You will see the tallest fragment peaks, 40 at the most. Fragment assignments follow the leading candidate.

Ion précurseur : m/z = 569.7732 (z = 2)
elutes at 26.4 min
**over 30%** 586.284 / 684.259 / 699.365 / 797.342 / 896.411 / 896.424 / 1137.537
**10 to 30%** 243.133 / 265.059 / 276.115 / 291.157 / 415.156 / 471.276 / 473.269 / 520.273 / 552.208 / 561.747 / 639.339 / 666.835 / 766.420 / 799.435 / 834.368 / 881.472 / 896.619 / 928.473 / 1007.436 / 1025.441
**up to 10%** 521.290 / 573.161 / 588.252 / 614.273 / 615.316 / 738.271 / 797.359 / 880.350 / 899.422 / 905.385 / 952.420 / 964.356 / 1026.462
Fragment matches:
mz,ion
896.411,y8
797.342,y7
684.259,y6
699.365,y7-H3PO4
586.284,y6-H3PO4
552.208,y5-NH3
276.115,y5-H2O++
1007.436,y9-H2O
243.133,b2
639.339,b6-H3PO4
265.059,internal S(+79.97)P
834.368,b7
Best match: IEVLDS(+79.97)PASK, probability 65%; alternatively IEVLDSPAS(+79.97)K, probability 30%
Localization is not certain.
Protein match: NOP protein chaperone 1 (NOPCHAP1, Q8N5I9) | Protein's organism: Homo sapiens | Measured neutral mass: 1137.532 Da

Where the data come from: This sample is of Homo sapiens origin. Proteins were proteolysed with trypsin.